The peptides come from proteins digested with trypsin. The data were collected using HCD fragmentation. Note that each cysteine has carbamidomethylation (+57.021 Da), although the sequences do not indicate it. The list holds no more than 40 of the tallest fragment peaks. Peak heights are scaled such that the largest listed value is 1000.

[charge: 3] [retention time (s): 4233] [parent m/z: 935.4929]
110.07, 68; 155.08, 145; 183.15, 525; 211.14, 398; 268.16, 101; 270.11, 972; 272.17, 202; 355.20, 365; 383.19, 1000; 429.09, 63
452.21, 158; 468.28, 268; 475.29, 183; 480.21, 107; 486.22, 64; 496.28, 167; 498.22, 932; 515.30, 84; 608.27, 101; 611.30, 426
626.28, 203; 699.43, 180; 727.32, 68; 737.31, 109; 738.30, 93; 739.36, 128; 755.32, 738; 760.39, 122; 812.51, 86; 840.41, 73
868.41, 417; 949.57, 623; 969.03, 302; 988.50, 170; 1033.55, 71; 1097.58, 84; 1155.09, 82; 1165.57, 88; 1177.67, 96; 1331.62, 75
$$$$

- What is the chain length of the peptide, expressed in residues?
  It has 25 residues.

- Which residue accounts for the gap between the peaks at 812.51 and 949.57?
  A difference of 137.06 is observed; it matches histidine (H), residue mass 137.06.

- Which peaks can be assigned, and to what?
  y_2 +PR = 272.17; y_4 +SR = 515.30; y_6 +AL = 699.43; y_7 +L = 812.51; y_8 +H = 949.57; y_8^2 = 475.29; y_10 +LD = 1177.67; y_17^2 = 969.03; y_18^2 +E = 1033.55; y_19^2 +Q = 1097.58; y_20^2 +D = 1155.09; b_2 +IP = 211.14; b_3 +G = 268.16; b_4 +D = 383.19; b_5 +L = 496.28; b_6 +D = 611.30; b_7 +Q = 739.36; b_8 +E = 868.41; b_11 +PSL = 1165.57; a_2 = 183.15; a_4 = 355.20; a_5 = 468.28; a_8 = 840.41; PG internal = 155.08; PGD internal = 270.11; LDQE internal = 486.22; PGDLD internal = 498.22; PGDLDQ internal = 626.28; H immonium = 110.07

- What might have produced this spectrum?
  IPGDLDQEPSLLYADLDHLALSRPR
Chance of being right: 0.95
Competing matches: none

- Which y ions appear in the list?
  y2, y4, y6, y7, y8, y10, y17, y18, y19 and y20.